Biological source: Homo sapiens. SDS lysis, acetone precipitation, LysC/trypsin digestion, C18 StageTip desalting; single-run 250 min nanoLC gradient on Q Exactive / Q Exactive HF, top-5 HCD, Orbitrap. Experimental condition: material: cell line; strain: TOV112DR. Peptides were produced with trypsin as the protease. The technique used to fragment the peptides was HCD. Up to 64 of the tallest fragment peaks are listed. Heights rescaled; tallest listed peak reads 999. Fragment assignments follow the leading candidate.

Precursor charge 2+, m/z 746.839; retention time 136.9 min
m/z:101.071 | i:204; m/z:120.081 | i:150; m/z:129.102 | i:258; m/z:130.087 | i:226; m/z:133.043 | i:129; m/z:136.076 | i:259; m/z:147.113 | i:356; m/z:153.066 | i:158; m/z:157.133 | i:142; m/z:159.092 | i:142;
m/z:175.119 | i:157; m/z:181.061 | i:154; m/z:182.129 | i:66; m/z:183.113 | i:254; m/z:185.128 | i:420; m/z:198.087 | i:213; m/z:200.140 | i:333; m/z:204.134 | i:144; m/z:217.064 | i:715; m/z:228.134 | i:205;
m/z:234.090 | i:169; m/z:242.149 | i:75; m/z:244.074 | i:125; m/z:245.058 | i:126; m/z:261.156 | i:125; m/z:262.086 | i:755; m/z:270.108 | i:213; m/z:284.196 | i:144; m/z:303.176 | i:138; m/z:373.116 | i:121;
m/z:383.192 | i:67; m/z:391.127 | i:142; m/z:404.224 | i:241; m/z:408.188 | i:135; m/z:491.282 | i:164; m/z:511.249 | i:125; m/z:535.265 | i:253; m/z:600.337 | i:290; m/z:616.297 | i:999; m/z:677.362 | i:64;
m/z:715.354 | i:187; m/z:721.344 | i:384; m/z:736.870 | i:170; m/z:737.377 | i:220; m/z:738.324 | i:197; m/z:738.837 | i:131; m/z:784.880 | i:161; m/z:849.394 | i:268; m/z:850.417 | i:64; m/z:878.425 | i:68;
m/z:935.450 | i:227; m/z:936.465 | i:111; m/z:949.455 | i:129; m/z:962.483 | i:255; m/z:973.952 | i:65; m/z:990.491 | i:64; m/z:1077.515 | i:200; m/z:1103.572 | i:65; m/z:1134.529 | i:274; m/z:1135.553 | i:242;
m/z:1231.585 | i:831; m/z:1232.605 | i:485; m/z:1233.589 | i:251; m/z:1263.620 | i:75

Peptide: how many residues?
Length: 13 residues.

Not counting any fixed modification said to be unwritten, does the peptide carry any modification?
Yes. Modification entry: oxidation on M1.

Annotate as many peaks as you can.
{"175.119": "y1 +R", "303.176": "y3 +AG", "404.224": "y4 +T", "535.265": "y5 +M", "721.344": "y6 +W", "849.394": "y7 +Q", "962.483": "y8 +L", "1077.515": "y9 +D", "1134.529": "y10 +G", "1231.585": "y11 +P", "616.297": "y11(2+)", "262.086": "b2 +M(ox)N", "198.087": "b2-CH4SO", "244.074": "b2-H2O", "245.058": "b2-NH3", "234.090": "a2", "738.324": "parent-NH3(2+)", "270.108": "internal PGD", "383.192": "internal PGDL", "511.249": "internal PGDLQ", "101.071": "imm. Q", "159.092": "imm. W"}

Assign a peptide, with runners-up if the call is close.
M(ox)NPGDLQWMTAGR
Match probability: 99%

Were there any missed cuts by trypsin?
Zero missed sites.

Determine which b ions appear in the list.
b2.